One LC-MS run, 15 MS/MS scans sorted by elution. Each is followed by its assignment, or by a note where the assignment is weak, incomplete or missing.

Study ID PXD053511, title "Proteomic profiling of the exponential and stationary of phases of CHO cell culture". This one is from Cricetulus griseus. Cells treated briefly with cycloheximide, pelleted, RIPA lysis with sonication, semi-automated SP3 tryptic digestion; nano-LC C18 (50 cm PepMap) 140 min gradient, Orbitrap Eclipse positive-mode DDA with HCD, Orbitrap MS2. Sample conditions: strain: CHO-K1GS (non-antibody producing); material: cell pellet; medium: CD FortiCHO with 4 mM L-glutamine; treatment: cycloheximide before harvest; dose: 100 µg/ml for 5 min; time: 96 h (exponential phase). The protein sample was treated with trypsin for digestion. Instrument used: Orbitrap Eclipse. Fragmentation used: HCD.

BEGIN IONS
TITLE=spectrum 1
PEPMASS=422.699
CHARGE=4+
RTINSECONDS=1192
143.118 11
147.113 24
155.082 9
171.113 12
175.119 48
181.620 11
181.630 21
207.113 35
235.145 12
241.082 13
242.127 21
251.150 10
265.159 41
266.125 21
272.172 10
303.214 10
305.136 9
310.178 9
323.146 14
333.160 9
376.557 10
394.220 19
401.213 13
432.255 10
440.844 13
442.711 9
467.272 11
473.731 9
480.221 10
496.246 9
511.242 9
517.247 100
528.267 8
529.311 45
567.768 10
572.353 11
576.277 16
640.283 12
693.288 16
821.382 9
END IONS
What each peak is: 147.113 y1, 303.214 y2, 432.255 y3, 529.311 y4, 265.159 y4^2, 528.267 b4, 693.288 b11^2, 442.711 y7-H2O^2, 511.242 b4-NH3, 640.283 b5-NH3
Top candidate: QRGWEEEEDPERK (prob. 90%)
Calculated monoisotopic mass: 1686.7598 Da
Matched intensity: 26%
Residues whose order the peaks leave open: Q1-W4, E5-D9

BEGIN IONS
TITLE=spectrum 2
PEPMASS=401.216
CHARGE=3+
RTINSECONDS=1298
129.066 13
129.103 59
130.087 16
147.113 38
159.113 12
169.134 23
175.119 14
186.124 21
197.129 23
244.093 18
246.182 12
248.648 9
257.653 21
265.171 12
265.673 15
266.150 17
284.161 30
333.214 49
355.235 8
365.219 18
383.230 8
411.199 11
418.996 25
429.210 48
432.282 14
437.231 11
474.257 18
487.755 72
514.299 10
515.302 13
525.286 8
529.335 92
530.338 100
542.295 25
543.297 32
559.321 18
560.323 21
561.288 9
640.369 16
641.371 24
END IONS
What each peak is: 175.119 y1, 437.231 y7^2, 487.755 y8^2
Top candidate: GGITQDRDLAR (prob. 90%)
Calculated monoisotopic mass: 1200.6211 Da
Matched intensity: 10%
Residues whose order the peaks leave open: G1-I3, Q5-A10

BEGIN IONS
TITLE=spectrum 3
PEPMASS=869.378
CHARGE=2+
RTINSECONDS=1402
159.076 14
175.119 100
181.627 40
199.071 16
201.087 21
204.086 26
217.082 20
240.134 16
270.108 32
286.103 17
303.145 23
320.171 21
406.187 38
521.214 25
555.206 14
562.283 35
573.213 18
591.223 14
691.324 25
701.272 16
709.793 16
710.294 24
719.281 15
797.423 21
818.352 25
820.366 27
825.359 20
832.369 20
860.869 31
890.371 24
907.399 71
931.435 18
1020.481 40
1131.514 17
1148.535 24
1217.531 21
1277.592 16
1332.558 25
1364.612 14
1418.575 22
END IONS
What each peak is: 175.119 y1, 406.187 y3, 521.214 y4, 1418.575 y13, 709.793 y13^2, 320.171 b2, 1217.531 b11, 1332.558 b12, 303.145 b2-NH3, 860.869 prec-NH3^2, 710.294 y13^2 isotope
Top candidate: YRPPQGC[Carbamidomethyl]SGVDDC[Carbamidomethyl]AR (prob. 90%)
Calculated monoisotopic mass: 1736.7359 Da
Matched intensity: 34%
Residues whose order the peaks leave open: Y1-R2, P3-D11, C13-A14
Likely also present: ASESSEQLSEEKTNEA (2+, m/z 869.89): 159.076 b2, 562.283 y5, 591.223 b6, 691.324 y6, 719.281 b7, 820.366 y7, 832.369 b8, 907.399 y8, 1020.481 y9, 1148.535 y10, 1277.592 y11, 1364.612 y12

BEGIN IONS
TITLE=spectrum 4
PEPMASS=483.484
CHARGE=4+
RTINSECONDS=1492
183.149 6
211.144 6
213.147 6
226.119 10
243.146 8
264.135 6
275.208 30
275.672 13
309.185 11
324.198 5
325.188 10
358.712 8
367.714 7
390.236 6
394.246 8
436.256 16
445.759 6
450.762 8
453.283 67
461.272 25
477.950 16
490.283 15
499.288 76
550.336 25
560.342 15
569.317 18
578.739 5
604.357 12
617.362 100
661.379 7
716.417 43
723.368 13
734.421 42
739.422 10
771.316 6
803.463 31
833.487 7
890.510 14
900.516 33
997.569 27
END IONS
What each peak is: 569.317 y5, 739.422 y7, 771.316 b7-H2O
Top candidate: EAEKSEDSSGTAGLSGLHR (prob. 60%); alternatively none of these (prob. 40%)
Likely also present: KNPLPPSVGVADKK (3+, m/z 483.95): 243.146 b2, 275.208 y2, 390.236 y3, 453.283 b4, 461.272 y4, 550.336 b5, 560.342 y5, 617.362 y6, 734.421 b7, 803.463 y8, 833.487 b8, 890.510 b9, 900.516 y9, 997.569 y10

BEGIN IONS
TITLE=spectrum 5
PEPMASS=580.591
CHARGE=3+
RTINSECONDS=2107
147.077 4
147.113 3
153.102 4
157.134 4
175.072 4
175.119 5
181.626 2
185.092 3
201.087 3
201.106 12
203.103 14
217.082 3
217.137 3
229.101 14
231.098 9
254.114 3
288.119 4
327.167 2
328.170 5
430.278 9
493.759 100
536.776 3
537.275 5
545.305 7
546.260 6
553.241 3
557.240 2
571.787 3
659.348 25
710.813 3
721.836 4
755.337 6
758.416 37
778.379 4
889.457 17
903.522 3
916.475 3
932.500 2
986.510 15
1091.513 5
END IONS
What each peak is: 1091.513 y10, 546.260 y10^2, 755.337 y14^2, 231.098 b2, 201.087 y2-H2O, 288.119 y3-H2O, 710.813 y13-H2O^2, 203.103 a2
Top candidate: TEAESMPHVSEHVSEA (prob. 60%); alternatively none of these (prob. 40%)
Likely also present: SSPMVNDGVVR (2+, m/z 580.79): 175.072 b2, 175.119 y1, 430.278 y4, 545.305 y5, 659.348 y6, 758.416 y7, 889.457 y8, 986.510 y9

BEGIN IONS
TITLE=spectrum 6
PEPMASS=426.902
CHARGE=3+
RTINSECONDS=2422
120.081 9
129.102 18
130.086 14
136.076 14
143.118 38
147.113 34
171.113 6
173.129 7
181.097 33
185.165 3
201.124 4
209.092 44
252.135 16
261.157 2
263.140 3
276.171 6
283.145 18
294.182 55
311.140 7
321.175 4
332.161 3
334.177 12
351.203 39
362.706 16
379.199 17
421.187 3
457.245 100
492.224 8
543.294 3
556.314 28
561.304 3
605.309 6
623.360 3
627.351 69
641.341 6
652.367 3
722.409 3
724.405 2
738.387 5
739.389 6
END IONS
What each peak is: 147.113 y1, 261.157 y2, 421.187 y3, 492.224 y4, 605.309 y5, 561.304 b5, 129.102 y1-H2O, 130.086 y1-NH3, 543.294 b5-H2O, 120.081 imm. F
Top candidate: KTPSFLIAC[Carbamidomethyl]NK (prob. 90%)
Calculated monoisotopic mass: 1277.6802 Da
Matched intensity: 15%
Residues whose order the peaks leave open: K1-F5

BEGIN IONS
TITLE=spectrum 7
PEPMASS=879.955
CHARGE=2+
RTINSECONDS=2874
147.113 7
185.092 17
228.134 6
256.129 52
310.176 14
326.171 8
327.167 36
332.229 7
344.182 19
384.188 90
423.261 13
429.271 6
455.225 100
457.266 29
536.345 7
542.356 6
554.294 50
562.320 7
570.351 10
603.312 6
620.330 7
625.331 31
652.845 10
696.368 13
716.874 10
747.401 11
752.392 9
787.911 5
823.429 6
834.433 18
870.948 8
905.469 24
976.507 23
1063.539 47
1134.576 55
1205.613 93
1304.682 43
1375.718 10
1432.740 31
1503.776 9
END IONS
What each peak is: 147.113 y1, 332.229 y3, 562.320 y5, 747.401 y7, 834.433 y8, 905.469 y9, 976.507 y10, 1063.539 y11, 1134.576 y12, 1205.613 y13, 603.312 y13^2, 1304.682 y14, 652.845 y14^2, 1375.718 y15, 1432.740 y16, 716.874 y16^2, 1503.776 y17, 752.392 y17^2, 787.911 y18^2, 823.429 y19^2, 185.092 b2, 256.129 b3, 327.167 b4, 384.188 b5, 455.225 b6, 554.294 b7, 625.331 b8, 696.368 b9, 228.134 a3, 870.948 prec-H2O^2
Top candidate: [Acetyl]-AAAAGAVAASAASGQTEGKK (prob. 99%)
Calculated monoisotopic mass: 1757.8908 Da
Matched intensity: 88%
From protein: SAFB-like transcription modulator (Sltm, A0A8C2MUB2)
Residues whose order the peaks leave open: G14-Q15, T16-E17, G18-K19

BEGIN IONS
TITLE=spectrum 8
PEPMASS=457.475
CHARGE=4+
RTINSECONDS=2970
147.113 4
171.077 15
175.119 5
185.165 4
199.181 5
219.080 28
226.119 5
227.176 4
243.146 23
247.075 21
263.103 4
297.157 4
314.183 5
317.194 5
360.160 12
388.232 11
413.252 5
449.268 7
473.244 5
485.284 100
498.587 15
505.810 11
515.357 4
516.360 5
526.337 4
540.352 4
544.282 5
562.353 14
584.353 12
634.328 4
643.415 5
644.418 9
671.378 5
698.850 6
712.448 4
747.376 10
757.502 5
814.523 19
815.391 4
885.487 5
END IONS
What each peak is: 147.113 y1, 634.328 y10^2, 698.850 y11^2, 747.376 y12^2, 498.587 y12^3, 263.103 b2
Top candidate: FDAPEDLHMEREPLK (prob. 90%)
Calculated monoisotopic mass: 1825.8669 Da
Matched intensity: 10%
Residues whose order the peaks leave open: F1-D2, D6-L14
Likely also present: DMLLANKVPAAAR (3+, m/z 457.26): 175.119 y1, 247.075 b2, 317.194 y3, 360.160 b3, 388.232 y4, 473.244 b4, 485.284 y5, 544.282 b5, 584.353 y6, 712.448 y7, 885.487 b8

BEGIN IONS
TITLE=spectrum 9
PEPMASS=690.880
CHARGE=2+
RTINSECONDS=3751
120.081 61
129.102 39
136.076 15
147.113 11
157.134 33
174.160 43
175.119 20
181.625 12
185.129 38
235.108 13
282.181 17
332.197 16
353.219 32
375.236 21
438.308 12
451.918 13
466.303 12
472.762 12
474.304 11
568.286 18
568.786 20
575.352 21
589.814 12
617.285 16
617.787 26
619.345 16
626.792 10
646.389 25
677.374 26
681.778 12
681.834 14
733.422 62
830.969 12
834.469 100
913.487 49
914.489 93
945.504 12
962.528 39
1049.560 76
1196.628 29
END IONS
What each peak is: 175.119 y1, 375.236 y3, 474.304 y4, 575.352 y5, 646.389 y6, 733.422 y7, 834.469 y8, 962.528 y9, 1049.560 y10, 1196.628 y11, 185.129 b2, 332.197 b3, 945.504 y9-NH3, 472.762 y9-H2O^2, 589.814 y11-H2O^2, 157.134 a2, 235.108 internal-FS, 120.081 imm. F
Top candidate: ALFSQTSATVSLR (prob. 99%)
Calculated monoisotopic mass: 1379.7409 Da
Matched intensity: 54%
Residues whose order the peaks leave open: A1-L2, S11-L12

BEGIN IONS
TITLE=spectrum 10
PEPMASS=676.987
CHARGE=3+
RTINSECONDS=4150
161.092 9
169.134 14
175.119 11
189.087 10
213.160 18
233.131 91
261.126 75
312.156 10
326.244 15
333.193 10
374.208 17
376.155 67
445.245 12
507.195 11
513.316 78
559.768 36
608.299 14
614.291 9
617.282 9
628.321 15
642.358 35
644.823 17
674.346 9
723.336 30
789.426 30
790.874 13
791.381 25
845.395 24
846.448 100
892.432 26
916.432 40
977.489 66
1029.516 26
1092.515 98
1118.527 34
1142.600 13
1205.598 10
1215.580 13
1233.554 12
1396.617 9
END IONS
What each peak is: 333.193 y2, 628.321 y5, 791.381 y6, 892.432 y7, 1118.527 y9, 559.768 y9^2, 1233.554 y10, 617.282 y10^2, 1396.617 y11, 790.874 y13^2, 614.291 y15^3, 189.087 b2, 161.092 a2
Top candidate: STPYLAYDPETYTGHWK (prob. 99%)
Calculated monoisotopic mass: 2027.9265 Da
Matched intensity: 19%
From protein: tRNA (uracil-5-)-methyltransferase homolog A (Trmt2a, G3HEQ2)
Residues whose order the peaks leave open: S1-T2, P3-Y4, L5-A6, P9-E10, T13-H15, W16-K17

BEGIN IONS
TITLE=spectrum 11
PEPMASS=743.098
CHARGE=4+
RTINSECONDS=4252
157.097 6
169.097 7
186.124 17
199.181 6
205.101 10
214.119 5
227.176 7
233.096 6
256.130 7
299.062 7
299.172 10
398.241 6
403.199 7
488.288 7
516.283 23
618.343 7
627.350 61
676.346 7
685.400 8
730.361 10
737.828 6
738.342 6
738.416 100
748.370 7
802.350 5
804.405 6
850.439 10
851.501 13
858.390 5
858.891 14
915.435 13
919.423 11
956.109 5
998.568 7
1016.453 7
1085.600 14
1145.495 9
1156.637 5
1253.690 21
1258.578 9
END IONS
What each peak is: 676.346 y5, 804.405 y6, 850.439 y14^2, 919.423 y23^3, 214.119 b2, 186.124 a2
Top candidate: NVC[Carbamidomethyl]DEHVASEEPAEKEDLLQQMLER (prob. 60%); alternatively none of these (prob. 40%)
Likely also present: TMPASFLPPSPVNK (2+, m/z 743.39): 233.096 b2, 738.416 y7, 748.370 b7, 851.501 y8, 998.568 y9, 1085.600 y10, 1156.637 y11, 1253.690 y12

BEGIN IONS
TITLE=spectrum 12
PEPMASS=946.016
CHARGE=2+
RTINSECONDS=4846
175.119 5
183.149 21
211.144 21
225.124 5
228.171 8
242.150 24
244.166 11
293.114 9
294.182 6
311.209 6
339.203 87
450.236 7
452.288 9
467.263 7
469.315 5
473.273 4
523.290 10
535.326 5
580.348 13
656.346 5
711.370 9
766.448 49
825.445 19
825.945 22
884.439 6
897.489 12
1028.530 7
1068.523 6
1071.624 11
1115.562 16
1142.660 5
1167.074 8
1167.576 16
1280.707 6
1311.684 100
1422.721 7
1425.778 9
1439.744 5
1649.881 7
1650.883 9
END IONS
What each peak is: 244.166 y2, 473.273 y5, 766.448 y8, 897.489 y9, 1028.530 y10, 1115.562 y11, 1311.684 y13, 656.346 y13^2, 1439.744 y14, 1649.881 y16, 825.445 y16^2, 242.150 b2, 339.203 b3, 452.288 b4, 580.348 b5, 1422.721 y14-NH3, 711.370 y14-H2O^2, 225.124 b2-NH3, 311.209 a3, 183.149 internal-PL-CO, 211.144 internal-PL, 294.182 internal-PPV, 467.263 internal-QPLQ, 523.290 internal-PPVSAA, 535.326 internal-PLQPV, 825.945 y16^2 isotope, 1650.883 y16 isotope
Top candidate: LQPLQPVSMMPPVSAAPK (prob. 99%)
Calculated monoisotopic mass: 1890.0107 Da
Matched intensity: 83%
Residues whose order the peaks leave open: L1-Q2, P6-V7, P11-V13, S14-A16, P17-K18

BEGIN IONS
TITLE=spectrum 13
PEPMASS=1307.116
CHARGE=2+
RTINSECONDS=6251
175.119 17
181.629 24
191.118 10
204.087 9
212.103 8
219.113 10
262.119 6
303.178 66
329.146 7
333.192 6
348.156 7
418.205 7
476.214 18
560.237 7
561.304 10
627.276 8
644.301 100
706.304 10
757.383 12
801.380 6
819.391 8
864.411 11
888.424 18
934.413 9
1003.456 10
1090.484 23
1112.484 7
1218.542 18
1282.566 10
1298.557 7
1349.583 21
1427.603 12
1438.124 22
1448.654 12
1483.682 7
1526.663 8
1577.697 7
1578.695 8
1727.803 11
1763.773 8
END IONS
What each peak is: 864.411 y8, 1282.566 y12, 262.119 b3, 476.214 b5
Top candidate: FGGVDIPNSPFTVMATDGEVTAMEK (prob. 60%); alternatively none of these (prob. 40%)
Likely also present: AFEETQIDIPGGGSHGGSSMSLWEVMQSDMIPEDQR (3+, m/z 1307.92): 175.119 y1, 219.113 b2, 303.178 y2, 348.156 b3, 418.205 y3, 644.301 y5, 706.304 b6, 757.383 y6, 819.391 b7, 888.424 y7, 934.413 b8, 1003.456 y8, 1090.484 y9, 1218.542 y10, 1349.583 y11, 1448.654 y12, 1577.697 y13, 1763.773 y14

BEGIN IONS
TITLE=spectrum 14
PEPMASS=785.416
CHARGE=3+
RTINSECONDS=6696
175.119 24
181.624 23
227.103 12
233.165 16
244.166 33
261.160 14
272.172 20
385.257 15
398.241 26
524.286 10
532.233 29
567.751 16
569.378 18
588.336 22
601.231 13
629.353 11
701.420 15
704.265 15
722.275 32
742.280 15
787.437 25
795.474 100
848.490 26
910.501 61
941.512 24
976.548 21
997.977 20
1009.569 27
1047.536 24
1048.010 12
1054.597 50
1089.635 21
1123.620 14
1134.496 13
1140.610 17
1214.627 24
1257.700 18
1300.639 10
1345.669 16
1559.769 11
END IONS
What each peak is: 175.119 y1, 272.172 y2, 385.257 y3, 569.378 y5, 795.474 y7, 398.241 y7^2, 910.501 y8, 1009.569 y9, 1140.610 y10, 1300.639 y11, 787.437 b8, 941.512 b10, 1054.597 b11, 1214.627 b12, 1345.669 b13, 1559.769 b15, 227.103 internal-PE
Top candidate: VPPPLPDAPGIC[Carbamidomethyl]MVDPEALLPR (prob. 99%)
Calculated monoisotopic mass: 2353.2174 Da
Matched intensity: 52%
Residues whose order the peaks leave open: V1-A8, P9-G10, P16-E17, A18-L19
Likely also present: VAMQDATAQM[Oxidation]AMLQFISSGLPK (3+, m/z 785.39): 244.166 y2, 588.336 y6, 701.420 y7, 848.490 y8, 976.548 y9, 1089.635 y10, 1134.496 b11

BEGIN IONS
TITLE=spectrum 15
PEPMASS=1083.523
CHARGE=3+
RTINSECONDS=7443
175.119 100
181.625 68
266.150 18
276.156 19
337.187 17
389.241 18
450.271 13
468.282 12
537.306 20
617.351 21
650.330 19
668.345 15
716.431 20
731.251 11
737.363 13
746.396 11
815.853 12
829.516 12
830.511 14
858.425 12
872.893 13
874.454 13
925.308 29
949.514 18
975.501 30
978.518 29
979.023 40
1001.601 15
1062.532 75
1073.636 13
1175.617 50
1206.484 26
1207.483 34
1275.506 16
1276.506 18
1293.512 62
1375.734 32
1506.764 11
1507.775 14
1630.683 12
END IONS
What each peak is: 276.156 y2, 389.241 y3, 617.351 y5, 746.396 y6, 874.454 y7, 975.501 y8, 1062.532 y9, 1175.617 y10, 1375.734 y12, 1506.764 y13, 978.518 y18^2, 925.308 b8, 1206.484 b11, 1293.512 b12, 1275.506 b12-H2O, 266.150 internal-PPA, 337.187 internal-PPAA, 450.271 internal-PPAAL, 979.023 y18^2 isotope, 1207.483 b11 isotope, 1276.506 b12-H2O isotope, 1507.775 y13 isotope
Top candidate: SYGDEEEDPALSPPAALMSLLSTQEDLLEK (prob. 90%)
Calculated monoisotopic mass: 3247.5330 Da
Matched intensity: 60%
Residues whose order the peaks leave open: S1-D8, P9-L11, P13-L17, S19-L20, D26-L27, E29-K30